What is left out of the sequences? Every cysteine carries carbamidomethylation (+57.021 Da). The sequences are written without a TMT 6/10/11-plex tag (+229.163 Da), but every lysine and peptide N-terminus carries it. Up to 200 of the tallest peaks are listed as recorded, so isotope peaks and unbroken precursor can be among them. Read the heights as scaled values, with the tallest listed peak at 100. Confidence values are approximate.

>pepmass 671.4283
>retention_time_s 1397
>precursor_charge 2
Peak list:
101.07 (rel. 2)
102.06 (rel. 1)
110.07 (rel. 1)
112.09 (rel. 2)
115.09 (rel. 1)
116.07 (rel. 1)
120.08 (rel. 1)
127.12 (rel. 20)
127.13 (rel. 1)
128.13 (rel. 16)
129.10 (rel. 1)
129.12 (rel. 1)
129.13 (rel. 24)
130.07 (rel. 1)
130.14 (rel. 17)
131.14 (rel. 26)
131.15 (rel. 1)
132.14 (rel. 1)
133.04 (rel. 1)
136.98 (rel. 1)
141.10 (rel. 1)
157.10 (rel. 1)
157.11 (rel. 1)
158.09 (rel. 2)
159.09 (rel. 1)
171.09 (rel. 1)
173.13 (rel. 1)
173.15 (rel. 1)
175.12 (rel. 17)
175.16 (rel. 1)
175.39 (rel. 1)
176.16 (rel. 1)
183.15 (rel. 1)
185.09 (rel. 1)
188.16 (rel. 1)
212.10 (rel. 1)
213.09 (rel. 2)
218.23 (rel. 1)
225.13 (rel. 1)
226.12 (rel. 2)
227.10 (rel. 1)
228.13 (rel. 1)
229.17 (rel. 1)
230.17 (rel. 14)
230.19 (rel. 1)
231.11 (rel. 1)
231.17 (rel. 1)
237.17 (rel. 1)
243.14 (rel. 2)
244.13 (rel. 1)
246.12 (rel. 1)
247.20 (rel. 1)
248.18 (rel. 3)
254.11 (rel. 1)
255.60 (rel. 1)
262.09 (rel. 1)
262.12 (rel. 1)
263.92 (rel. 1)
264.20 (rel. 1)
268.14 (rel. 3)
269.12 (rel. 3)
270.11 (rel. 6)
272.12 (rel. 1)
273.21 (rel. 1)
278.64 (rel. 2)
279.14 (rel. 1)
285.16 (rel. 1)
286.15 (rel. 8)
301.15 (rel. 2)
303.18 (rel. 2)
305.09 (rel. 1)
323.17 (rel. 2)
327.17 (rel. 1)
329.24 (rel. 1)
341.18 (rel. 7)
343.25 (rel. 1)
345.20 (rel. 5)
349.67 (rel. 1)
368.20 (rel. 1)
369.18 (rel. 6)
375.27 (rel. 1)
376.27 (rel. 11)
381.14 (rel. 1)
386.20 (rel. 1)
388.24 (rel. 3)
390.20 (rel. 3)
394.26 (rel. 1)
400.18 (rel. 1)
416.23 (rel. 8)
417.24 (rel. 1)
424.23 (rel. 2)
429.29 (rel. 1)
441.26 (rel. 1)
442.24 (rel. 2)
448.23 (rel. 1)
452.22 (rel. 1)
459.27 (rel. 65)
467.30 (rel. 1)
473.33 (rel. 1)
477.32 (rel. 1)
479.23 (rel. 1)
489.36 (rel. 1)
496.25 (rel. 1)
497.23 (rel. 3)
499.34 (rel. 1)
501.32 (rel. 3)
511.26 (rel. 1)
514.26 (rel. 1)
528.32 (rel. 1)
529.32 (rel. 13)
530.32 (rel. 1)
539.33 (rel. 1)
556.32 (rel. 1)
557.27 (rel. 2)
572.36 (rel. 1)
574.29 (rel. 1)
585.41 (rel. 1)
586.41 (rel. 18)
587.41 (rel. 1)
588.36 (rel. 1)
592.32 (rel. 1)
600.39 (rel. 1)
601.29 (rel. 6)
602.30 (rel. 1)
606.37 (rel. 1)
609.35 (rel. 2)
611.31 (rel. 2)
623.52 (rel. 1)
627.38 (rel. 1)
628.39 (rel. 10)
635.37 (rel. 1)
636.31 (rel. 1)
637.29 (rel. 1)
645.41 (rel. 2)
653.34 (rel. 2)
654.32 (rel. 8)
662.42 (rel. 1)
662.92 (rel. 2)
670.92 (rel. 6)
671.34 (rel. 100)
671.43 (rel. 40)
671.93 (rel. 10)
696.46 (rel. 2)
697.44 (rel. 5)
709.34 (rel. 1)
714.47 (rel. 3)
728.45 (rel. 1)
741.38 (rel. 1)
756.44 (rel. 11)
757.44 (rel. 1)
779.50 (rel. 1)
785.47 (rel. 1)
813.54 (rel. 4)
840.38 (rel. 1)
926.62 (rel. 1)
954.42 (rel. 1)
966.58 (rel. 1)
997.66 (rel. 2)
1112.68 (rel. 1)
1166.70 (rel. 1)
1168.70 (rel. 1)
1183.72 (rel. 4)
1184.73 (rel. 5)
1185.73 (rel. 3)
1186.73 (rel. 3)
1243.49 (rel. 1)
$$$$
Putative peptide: DALVQPLK (confidence 0.99)
Formula: C56[13C]8H110N12[15N]2O16 | Error: -1.0 ppm | Explained intensity: 36% | Protein: Replication factor C subunit 1 (RFC1, A0A8V0YSN6) | Location: 1010-1017 | Precursor neutral mass: 1340.842 Da | Stretches of unproven order: none
Peak assignments: y1 +K 376.27, y2 +L 489.36, y3 +P 586.41, y4 +Q 714.47, y5 +V 813.54, y6 +L 926.62, y7 +A 997.66, y7(2+) 499.34, b1 +D 345.20, b2 +A 416.23, b3 +L 529.32, b4 +V 628.39, b5 +Q 756.44, b7 +PL 966.58, y4-H2O 696.46, y4-NH3 697.44, a2 388.24, a3 501.32, a4 600.39, a5 728.45, p-H2O(2+) 662.42, p-NH3(2+) 662.92, immonium Q 101.07, whole tag 230.17, tag reporter 127.12, tag reporter 127.13, tag reporter 128.13, tag reporter 129.13, tag reporter 130.14, tag reporter 131.14, tag reporter 131.15, tag reporter M+1 132.14, whole tag M+1 231.17, b3 M+1 530.32, y3 M+1 587.41, b5 M+1 757.44
Another precursor seems to contribute: CPNPACENMNFSWR (3+), giving y1 175.12, y3 448.23, b3 601.29, y5 709.34, y6 840.38

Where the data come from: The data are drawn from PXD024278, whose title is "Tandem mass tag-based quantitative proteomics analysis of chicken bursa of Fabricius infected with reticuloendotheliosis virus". Derived from Gallus gallus. Conditions of this sample: strain: specific-pathogen-free chicken; material: bursa of Fabricius; fraction: 5. Protease for the digest: trypsin. Instrument: Q Exactive Plus (fragmentation by HCD).